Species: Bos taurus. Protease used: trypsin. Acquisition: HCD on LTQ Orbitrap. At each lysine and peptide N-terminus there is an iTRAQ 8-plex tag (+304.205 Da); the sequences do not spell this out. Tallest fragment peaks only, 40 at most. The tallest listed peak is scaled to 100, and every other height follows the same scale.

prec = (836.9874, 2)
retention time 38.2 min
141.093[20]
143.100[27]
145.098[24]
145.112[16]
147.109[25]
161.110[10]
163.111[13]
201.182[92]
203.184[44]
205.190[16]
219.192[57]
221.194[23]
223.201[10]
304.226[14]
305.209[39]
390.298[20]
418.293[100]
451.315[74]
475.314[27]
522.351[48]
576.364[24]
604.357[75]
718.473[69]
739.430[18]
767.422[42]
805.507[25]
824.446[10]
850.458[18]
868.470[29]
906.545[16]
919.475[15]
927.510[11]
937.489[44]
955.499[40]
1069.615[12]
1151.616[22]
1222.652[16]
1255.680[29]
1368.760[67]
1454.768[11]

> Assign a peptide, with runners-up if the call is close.
LGQ(+0.98)YTSPVAK (confidence 99%)

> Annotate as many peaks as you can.
451.315 = y1 | 522.351 = y2 | 718.473 = y4 | 805.507 = y5 | 906.545 = y6 | 1069.615 = y7 | 1255.680 = y9 | 418.293 = b1 | 475.314 = b2 | 604.357 = b3 | 767.422 = b4 | 868.470 = b5 | 955.499 = b6 | 1151.616 = b8 | 1222.652 = b9 | 850.458 = b5-18 | 937.489 = b6-18 | 390.298 = a1 | 576.364 = a3 | 739.430 = a4 | 927.510 = a6 | 305.209 = intact tag

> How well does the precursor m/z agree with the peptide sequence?
Calculated m/z: 836.9901; error: -3.3 ppm.

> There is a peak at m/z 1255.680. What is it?
Peak at m/z 1255.680, assigned y9: the last 9 residues (GQYTSPVAK), charge 1+.

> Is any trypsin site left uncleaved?
Missed cleavages: none.